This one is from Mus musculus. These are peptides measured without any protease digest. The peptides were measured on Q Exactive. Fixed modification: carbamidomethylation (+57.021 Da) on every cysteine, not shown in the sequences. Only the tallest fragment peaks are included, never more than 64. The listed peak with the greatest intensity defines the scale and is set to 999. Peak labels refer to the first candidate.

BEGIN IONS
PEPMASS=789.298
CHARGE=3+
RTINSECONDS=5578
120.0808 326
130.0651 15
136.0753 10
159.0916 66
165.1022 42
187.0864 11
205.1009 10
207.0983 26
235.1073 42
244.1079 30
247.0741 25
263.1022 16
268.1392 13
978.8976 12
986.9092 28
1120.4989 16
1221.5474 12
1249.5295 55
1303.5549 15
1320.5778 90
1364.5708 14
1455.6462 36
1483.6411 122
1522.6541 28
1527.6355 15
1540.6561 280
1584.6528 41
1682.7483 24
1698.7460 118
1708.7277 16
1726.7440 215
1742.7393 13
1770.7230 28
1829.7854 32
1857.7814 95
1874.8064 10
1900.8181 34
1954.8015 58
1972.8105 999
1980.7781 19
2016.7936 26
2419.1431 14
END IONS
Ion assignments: no assignments
Suggested sequence: unassigned
Observed mass: 2364.872 Da